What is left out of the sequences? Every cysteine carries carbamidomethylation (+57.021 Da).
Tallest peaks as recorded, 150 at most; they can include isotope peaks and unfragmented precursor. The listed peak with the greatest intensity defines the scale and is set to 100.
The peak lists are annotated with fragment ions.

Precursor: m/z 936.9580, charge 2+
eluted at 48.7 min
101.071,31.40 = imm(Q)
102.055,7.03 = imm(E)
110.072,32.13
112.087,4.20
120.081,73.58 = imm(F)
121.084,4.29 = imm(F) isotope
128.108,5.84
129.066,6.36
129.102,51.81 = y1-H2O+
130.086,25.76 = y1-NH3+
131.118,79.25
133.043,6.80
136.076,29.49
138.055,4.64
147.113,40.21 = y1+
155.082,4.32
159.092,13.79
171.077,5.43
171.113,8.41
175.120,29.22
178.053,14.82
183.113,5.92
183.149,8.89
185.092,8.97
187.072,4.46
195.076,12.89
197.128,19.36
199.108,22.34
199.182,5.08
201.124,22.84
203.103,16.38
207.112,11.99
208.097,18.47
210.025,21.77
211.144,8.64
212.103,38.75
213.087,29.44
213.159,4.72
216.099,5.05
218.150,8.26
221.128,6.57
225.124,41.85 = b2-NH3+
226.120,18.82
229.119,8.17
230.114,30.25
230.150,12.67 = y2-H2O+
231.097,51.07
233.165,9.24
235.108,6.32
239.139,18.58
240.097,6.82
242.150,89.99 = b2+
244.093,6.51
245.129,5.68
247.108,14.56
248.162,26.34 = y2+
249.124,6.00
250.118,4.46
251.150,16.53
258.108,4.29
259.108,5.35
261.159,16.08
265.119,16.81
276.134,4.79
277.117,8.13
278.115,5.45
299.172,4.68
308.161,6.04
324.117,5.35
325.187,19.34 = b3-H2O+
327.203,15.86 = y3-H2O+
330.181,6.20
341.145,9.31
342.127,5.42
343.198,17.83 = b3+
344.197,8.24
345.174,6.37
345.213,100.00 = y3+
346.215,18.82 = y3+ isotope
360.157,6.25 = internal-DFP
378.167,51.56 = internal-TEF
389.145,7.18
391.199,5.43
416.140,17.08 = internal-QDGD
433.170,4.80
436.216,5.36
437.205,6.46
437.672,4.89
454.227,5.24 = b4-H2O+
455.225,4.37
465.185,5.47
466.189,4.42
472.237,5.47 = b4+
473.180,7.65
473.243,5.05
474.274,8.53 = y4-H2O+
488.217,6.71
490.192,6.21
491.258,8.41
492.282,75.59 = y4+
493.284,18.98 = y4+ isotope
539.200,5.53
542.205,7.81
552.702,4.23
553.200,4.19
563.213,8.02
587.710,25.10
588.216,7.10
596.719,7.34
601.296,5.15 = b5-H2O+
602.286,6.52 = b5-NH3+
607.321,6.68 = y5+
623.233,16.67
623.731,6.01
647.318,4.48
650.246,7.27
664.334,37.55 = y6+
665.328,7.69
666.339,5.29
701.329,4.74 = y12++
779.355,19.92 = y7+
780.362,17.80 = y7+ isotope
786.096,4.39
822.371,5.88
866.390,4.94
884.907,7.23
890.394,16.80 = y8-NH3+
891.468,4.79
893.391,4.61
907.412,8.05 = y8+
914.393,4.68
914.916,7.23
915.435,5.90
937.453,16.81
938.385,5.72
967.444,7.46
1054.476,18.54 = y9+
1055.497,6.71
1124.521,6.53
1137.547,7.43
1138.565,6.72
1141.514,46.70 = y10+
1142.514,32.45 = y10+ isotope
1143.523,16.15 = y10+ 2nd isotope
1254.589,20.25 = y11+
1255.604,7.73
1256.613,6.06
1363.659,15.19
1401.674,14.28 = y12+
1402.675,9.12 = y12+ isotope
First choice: LQTEFLSFQDGDFPTK, probability 0.99
PTMs: none
Formula: C86H125N19O28
Precursor error: +3.9 ppm
Intensity explained: 47%
Protein: Acrosin-binding protein (ACRBP, Q8NEB7)
Residues the ladder does not order: L1-Q2

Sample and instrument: Sample origin: Homo sapiens. Sample details: material: ejaculated spermatozoa. Acquired with HCD fragmentation.